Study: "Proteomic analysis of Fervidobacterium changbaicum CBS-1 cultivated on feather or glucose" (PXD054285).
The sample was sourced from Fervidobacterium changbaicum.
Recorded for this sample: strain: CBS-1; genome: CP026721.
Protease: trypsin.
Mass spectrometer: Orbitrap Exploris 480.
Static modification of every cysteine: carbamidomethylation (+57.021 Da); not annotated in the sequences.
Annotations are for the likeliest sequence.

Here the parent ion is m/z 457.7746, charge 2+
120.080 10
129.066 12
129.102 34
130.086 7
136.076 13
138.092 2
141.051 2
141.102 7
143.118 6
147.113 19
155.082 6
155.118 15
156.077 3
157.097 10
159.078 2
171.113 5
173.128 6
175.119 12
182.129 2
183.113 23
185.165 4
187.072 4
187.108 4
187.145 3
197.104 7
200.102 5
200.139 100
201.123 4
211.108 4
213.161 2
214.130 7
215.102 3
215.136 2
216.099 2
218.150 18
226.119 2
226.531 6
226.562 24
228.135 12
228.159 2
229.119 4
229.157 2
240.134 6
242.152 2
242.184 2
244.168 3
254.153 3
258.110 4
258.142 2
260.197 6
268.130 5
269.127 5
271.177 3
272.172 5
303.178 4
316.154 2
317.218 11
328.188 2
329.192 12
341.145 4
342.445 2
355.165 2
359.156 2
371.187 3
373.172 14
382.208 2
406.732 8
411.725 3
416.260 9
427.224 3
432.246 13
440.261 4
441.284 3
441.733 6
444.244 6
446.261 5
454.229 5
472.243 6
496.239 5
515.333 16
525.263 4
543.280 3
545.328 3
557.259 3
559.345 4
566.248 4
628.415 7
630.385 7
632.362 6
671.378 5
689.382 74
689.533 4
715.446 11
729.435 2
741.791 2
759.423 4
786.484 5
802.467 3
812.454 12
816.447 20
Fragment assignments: y1 +K = 147.113, y2 +L = 260.197, y3 +G = 317.218, y5 +EL = 559.345, y6 +R = 715.446, y7 +A = 786.484, b2 +QA = 200.102, y1-H2O = 129.102, y1-NH3 = 130.086, y2-H2O = 242.184
Candidate peptides: {"QARELGLK": "high"}
Formula: C39H71N13O12
Calculated monoisotopic mass: 913.5345 Da
Precursor error: +0.1 ppm
Matched intensity: 13%
Backbone bonds with an ion: 6 of 7
Organism: Fervidobacterium changbaicum
Observed mass: 913.535 Da
Order taken from the database: E4-L5
Likely co-fragmented peptide: VGEALGEIK [z=2] - b2 = 157.097, y4 = 446.261, y6 = 630.385, y7 = 759.423, y8 = 816.447